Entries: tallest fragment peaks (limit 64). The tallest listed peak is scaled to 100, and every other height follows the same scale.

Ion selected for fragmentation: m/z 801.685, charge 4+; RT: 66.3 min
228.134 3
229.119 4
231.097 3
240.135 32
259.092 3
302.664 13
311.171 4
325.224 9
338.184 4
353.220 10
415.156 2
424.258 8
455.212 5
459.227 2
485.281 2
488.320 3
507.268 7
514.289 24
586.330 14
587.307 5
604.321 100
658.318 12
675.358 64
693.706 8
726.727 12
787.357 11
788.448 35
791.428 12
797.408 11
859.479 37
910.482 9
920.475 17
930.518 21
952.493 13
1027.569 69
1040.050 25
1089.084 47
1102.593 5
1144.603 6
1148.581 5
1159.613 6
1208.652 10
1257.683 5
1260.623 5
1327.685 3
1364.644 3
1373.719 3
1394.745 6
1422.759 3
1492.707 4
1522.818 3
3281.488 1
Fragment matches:
internal VE: 229.12
internal EE-CO: 231.10
internal PAA: 240.14
internal EE: 259.09
y5^2: 302.66
y6^2: 338.18
internal PAAI: 353.22
internal NNGE: 415.16
internal PAAIA: 424.26
internal PVEE: 455.21
y4: 507.27
y10^2: 514.29
y5: 604.32
y6: 675.36
y7: 788.45
y8: 859.48
y9: 930.52
y10: 1027.57
b19^2: 1089.08
b10: 1144.60
y21-H2O^2: 1159.61
b22^2: 1208.65
b11: 1257.68
b12: 1394.75
b26^2: 1422.76
ID: LVNNGEKLEFLHKTPVEEVPAAIAPFQGR (probable, 90%)
PTMs: none | Elemental formula: C146H231N39O42 | Calculated mass: 3202.7139 Da | Cleavages seen: 11 of 28 | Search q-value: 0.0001 | Protein match: Splicing factor 3B subunit 3 (Sf3b3, Q921M3) | Protein positions: 930-958 | Species: Mus musculus | Order not fixed by the main ion series: L1-F10, K13-V19, Q27-R29

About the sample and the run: Sample source (organism): Mus musculus. Sample details: material: nuclear extract; extract: GFP-trap immunoprecipitate. Digestion protease: trypsin. MS/MS on Q Exactive HF-X, fragmentation by HCD.